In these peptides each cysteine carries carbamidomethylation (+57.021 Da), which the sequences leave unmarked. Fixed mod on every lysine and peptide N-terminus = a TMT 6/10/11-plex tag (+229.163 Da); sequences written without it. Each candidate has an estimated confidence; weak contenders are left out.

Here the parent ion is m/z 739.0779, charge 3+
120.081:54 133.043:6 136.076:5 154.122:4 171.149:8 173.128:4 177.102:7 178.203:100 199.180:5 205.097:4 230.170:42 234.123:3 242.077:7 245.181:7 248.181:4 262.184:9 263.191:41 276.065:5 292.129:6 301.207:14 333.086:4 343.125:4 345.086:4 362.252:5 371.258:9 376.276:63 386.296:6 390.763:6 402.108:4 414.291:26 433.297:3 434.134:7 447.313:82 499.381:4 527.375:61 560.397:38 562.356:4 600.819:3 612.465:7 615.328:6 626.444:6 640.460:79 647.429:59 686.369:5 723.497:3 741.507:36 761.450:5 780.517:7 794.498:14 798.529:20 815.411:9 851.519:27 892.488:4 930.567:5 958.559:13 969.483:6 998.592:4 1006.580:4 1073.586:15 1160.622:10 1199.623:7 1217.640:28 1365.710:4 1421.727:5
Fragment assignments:
mz,ion
447.313,y(2)
640.460,b(4)
376.276,y(1)
527.375,b(3)
647.429,y(4)
120.081,F immonium
230.170,tag ion
560.397,y(3)
741.507,b(5)
1217.640,b(10)
851.519,y(6)
414.291,b(2)
798.529,b(6)
1073.586,b(8)
794.498,y(5)
301.207,b(1)
958.559,b(7)
1160.622,b(9)
434.134,internal TGCD
612.465,a(4)
1199.623,b(10)-18
780.517,b(6)-18
177.102,internal GF-28
292.129,internal SGF
133.043,C(cam) immonium
386.296,a(2)
930.567,a(7)
276.065,internal CD
1421.727,b(12)
499.381,a(3)
333.086,internal GCD
998.592,y(7)
205.097,internal GF
723.497,b(5)-18
Best hit: AILITGCDSGFGFSLAK, almost certain, 99%
Modifications: only the fixed ones
Precursor error: -0.2 ppm
Explained intensity: 73%
Cleavages seen: 16 of 16
Species: Mus musculus
Observed mass: 2214.212 Da
Order taken from the database: none

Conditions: The sample was taken from Mus musculus. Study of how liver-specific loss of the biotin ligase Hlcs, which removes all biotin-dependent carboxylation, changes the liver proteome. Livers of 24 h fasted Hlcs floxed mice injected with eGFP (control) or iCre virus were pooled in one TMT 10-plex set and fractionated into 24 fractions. Proteins were cut into peptides with trypsin. For these measurements the instrument was Orbitrap Fusion Lumos and fragmentation was done by HCD.